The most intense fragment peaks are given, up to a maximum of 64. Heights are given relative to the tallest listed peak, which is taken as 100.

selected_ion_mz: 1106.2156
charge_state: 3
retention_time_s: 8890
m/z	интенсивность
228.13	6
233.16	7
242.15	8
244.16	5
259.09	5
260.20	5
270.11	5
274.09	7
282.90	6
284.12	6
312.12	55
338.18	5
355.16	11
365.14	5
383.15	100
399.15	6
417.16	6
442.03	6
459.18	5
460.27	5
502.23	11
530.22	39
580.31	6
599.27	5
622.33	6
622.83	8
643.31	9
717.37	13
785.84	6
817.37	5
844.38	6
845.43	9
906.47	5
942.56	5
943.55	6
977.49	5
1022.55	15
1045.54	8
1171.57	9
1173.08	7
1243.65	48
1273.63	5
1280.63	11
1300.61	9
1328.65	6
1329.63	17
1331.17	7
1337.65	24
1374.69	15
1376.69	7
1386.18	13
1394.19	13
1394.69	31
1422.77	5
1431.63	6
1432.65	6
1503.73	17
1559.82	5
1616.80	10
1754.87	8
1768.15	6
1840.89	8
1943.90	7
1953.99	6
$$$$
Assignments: 260.20 y2 +IK, 460.27 y4 +EA, 717.37 y7 +GAE, 845.43 y8 +Q, 1045.54 y10 +SL, 1243.65 y12 +PT, 622.33 y12^2, 1374.69 y13 +M, 1503.73 y14 +E, 1616.80 y15 +I, 1840.89 y17 +SH, 1953.99 y18 +L, 977.49 y18^2, 1173.08 y21^2 +EYV, 1280.63 y23^2 +SQ, 1337.65 y24^2 +N, 1394.19 y25^2 +L, 312.12 b3 +[Gln->pyro-Glu]-QAE, 383.15 b4 +A, 530.22 b5 +F, 643.31 b6 +L, 844.38 b8 +NS, 1300.61 b23^2, 1328.65 y24-H2O^2, 365.14 b4-H2O, 284.12 a3, 355.16 a4, 502.23 a5, 228.13 internal-LN, 242.15 internal-LQ, 259.09 internal-EE, 338.18 internal-LSH, 459.18 internal-NSQE, 622.83 y12^2 isotope, 1394.69 y25^2 isotope
Candidate: [Gln->pyro-Glu]-QAEAFLNSQEYVLSHIEMPTSLQGAEEAIK
How sure: 90%
Modifications: cyclisation to pyroglutamate on the N-terminus | Formula: C146H226N36O50S | Monoisotopic mass: 3315.5969 Da | Mass error: +8.5 ppm | Cleavages seen: 18 of 29 | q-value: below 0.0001 | Source protein: Spectrin beta chain (SPTBN2, A0A671YL46) | Taxon: Sparus aurata | Observed mass: 3315.625 Da

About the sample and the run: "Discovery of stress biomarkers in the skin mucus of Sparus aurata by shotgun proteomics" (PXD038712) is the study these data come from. The material is from Sparus aurata. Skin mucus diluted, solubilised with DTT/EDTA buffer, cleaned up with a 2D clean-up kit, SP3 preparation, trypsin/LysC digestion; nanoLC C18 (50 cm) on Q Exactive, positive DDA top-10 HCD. Conditions of this sample: material: skin mucus; treatment: hypoxia. Proteolysis was carried out with trypsin. The experiment used Q Exactive as its mass spectrometer.